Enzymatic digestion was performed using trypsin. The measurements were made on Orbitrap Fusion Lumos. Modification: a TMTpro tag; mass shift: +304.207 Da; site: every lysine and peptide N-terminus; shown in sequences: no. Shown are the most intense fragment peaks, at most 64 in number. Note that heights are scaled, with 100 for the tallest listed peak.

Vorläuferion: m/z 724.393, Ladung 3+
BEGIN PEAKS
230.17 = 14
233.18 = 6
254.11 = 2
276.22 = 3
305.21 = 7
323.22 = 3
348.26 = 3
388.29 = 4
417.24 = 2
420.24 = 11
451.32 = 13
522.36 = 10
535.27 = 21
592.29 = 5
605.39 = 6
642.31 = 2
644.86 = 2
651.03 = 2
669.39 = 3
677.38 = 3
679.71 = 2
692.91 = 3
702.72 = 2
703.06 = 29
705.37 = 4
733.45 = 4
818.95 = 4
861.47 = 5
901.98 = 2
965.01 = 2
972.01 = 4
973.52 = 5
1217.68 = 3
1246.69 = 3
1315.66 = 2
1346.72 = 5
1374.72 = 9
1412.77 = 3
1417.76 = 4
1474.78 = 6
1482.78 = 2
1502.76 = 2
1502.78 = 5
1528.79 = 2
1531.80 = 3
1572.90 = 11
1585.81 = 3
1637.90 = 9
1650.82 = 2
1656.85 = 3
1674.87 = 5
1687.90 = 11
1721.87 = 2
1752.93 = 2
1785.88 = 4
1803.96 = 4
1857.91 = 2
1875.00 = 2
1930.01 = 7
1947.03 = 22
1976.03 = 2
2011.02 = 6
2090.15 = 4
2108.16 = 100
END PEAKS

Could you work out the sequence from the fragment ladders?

The precursor at m/z 724.393 with charge 3+ has a neutral mass of 2170.157 Da.

The y ladder begins at 19.018 (water plus a proton) and is read from the C-terminus:
y1 451.32: +432.30 = K(+304.21)
y2 522.36: +71.04 = A
y3 669.39: +147.03 = M(+15.99)
Mass difference, last y ion to MH+: 1501.77 = a stretch that the mass alone does not identify

b series from the N-terminal end, starting value H+ (1.007):
b1 420.24: +419.23 = D with the terminal +304.21
b2 535.27: +115.03 = a mass that would fit D
b3 592.29: +57.02 = G
b4 705.37: +113.08 = L/I
b5 861.47: +156.10 = R
b 1374.72: +513.25 = a stretch that the mass alone does not identify
b 1502.78: +128.06 = Q
From the last b ion to the whole peptide (MH+ - H2O): 650.37 = a stretch that the mass alone does not identify

Combined: D[115.03 Da]GLR[513.25 Da]QM(ox)AK. These steps give only the mass of each gap. Each L may be isoleucine.

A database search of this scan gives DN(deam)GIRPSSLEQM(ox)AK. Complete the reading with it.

- N(deam): calculated 115.027, observed 115.03
- PSSLE: calculated 513.243, observed 513.25
The peptide's calculated mass is 2170.155 Da.

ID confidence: 99%
Ions assigned:
- 451.32: y(1)
- 522.36: y(2)
- 669.39: y(3)
- 818.95: y(12)^2
- 420.24: b(1)
- 535.27: b(2)
- 592.29: b(3)
- 705.37: b(4)
- 861.47: b(5)
- 1374.72: b(10)
- 1502.78: b(11)
- 605.39: y(3)-CH4SO
- 733.45: y(4)-CH4SO
- 1246.69: y(9)-CH4SO
- 1572.90: y(12)-CH4SO
- 1585.81: b(12)-CH4SO
- 1656.85: b(13)-CH4SO
- 677.38: a(4)
- 1346.72: a(10)
- 1474.78: a(11)
- 703.06: p-CH4SO^3
- 642.31: int. PSSLEQ
- 305.21: intact tag